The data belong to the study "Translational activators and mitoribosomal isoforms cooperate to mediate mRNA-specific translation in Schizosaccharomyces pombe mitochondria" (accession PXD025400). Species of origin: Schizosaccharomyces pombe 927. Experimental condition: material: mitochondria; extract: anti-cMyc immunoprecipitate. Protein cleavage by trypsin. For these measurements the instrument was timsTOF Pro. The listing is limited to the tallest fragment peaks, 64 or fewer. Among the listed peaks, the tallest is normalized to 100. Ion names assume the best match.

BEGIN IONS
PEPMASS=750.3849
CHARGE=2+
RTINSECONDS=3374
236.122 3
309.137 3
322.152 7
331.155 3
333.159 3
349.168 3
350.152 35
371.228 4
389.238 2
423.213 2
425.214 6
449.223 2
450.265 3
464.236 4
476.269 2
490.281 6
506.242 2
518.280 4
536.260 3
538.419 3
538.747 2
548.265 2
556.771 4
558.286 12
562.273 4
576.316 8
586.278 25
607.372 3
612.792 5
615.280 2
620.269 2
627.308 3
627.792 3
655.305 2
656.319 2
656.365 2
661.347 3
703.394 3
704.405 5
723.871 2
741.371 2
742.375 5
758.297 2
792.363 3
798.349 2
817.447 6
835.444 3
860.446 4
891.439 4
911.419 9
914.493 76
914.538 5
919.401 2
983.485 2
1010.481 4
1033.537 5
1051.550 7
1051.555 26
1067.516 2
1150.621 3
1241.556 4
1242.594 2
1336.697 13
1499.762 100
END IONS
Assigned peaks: 1499.762 = precursor+; 914.493 = y8+; 350.152 = b2+; 1051.555 = y9+; 586.278 = b4+; 1336.697 = y11+; 558.286 = a4+; 911.419 = b7+; 322.152 = a2+; 490.281 = y4+; 425.214 = internal-PNNV; 817.447 = y7+; 1033.537 = y9-H2O+; 371.228 = y3-H2O+; 1010.481 = b8+; 703.394 = y6+; 1150.621 = y10+; 389.238 = y3+; 423.213 = internal-WVH; 655.305 = internal-PNNVTE; 449.223 = b3+; 741.371 = precursor-H2O++
Assignment: YWVHPNNVTELK - near certain, 99%
Precursor error: -1.1 ppm
Bonds covered: 9 of 11
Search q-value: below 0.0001
Source protein: Vacuolar transporter chaperone complex subunit 4 (vtc4, P78810)
Observed mass: 1498.755 Da